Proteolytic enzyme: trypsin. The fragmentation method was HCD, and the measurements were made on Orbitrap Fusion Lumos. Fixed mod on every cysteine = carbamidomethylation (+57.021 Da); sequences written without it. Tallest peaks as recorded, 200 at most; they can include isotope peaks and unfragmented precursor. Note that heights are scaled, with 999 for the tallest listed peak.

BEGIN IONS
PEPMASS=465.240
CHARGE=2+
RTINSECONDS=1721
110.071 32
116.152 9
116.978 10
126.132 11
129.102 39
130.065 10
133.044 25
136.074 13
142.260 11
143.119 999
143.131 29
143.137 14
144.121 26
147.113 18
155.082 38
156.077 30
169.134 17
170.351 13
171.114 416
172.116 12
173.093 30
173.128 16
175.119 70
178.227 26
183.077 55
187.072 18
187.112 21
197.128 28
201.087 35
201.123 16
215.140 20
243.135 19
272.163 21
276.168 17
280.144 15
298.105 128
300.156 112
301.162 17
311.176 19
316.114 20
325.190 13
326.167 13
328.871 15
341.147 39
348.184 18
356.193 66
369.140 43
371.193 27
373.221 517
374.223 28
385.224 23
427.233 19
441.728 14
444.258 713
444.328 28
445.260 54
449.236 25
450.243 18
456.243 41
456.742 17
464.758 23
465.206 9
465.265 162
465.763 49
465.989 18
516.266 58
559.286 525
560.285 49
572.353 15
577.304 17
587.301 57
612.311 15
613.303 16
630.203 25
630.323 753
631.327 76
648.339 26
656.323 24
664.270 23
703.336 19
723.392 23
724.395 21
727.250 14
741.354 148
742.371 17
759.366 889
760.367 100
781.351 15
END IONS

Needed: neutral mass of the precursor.
Taking the proton mass 1.00728 off the m/z and then multiplying by 2 gives 928.465 Da.

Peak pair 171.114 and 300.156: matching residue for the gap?
The match is glutamate (E): gap 129.042, residue mass 129.043.

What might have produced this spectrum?
GLEADAPTR
Conf.: 99%

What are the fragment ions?
143.119 -> a2 | 144.121 -> a2 iso1 | 171.114 -> b2 | 172.116 -> b2 iso1 | 173.093 -> int(EA-CO) | 175.119 -> y1 | 183.077 -> int(EA-H2O) | 187.072 -> int(AD) | 201.087 -> int(EA) | 215.140 -> int(LE-CO) | 243.135 -> int(LE) | 272.163 -> a3 | 276.168 -> y2 | 280.144 -> y5²⁺ | 298.105 -> int(EAD-H2O) | 300.156 -> b3 | 301.162 -> b3 iso1 | 316.114 -> int(EAD) | 356.193 -> y3-NH3 | 371.193 -> b4 | 373.221 -> y3 | 374.223 -> y3 iso1 | 427.233 -> y4-NH3 | 444.258 -> y4 | 445.260 -> y4 iso1 | 559.286 -> y5 | 560.285 -> y5 iso1 | 612.311 -> y6-H2O | 630.323 -> y6 | 631.327 -> y6 iso1 | 741.354 -> y7-H2O | 759.366 -> y7 | 760.367 -> y7 iso1